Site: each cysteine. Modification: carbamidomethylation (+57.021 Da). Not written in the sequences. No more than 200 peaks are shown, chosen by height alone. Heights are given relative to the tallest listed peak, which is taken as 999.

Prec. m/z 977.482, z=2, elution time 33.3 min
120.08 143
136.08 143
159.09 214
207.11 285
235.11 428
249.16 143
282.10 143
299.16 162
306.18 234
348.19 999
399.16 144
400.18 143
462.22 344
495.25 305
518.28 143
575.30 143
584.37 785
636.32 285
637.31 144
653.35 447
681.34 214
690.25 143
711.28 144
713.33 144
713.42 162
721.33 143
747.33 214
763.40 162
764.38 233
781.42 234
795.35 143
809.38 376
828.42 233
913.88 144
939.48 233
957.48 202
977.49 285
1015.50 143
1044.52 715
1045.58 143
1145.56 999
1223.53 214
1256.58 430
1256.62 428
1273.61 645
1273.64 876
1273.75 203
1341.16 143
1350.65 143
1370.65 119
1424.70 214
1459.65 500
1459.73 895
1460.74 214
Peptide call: AYLFWQTSEDEPNIIK
ID confidence: 0.99
Monoisotopic mass: 1952.9520 Da | Cleavages seen: 9 of 15 | Source protein: EF-hand domain-containing protein (T265_08510, A0A074ZK01) | Protein positions: 139-154 | Taxon: Opisthorchis viverrini | Observed mass: 1952.949 Da
Assigned peaks:
m/z 584.37: y5
m/z 713.42: y6
m/z 957.48: y8
m/z 1044.52: y9
m/z 1145.56: y10
m/z 1273.64: y11
m/z 637.31: y11++
m/z 1459.73: y12
m/z 235.11: b2
m/z 348.19: b3
m/z 681.34: b5
m/z 939.48: y8-H2O
m/z 1256.62: y11-NH3
m/z 1223.53: b10-H2O
m/z 207.11: a2
m/z 653.35: a5
m/z 575.30: internal LFWQ
m/z 120.08: imm(F)
m/z 136.08: imm(Y)
m/z 159.09: imm(W)
m/z 1460.74: y12 isotope

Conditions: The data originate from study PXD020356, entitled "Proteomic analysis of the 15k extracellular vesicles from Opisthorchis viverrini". Taxon: Opisthorchis viverrini. The study characterises the proteome of the larger extracellular vesicles (microvesicles pelleting at 15,000 g) released by the liver fluke Opisthorchis viverrini. Vesicles were split into surface-exposed peptides, luminal cargo and membrane-associated proteins, and each fraction was analysed by LC-MS/MS. Sample details: material: extracellular vesicles pelleting at 15,000 g (microvesicles); extract: EV cargo (luminal) proteins. The sample was digested using trypsin. Run on TripleTOF 6600.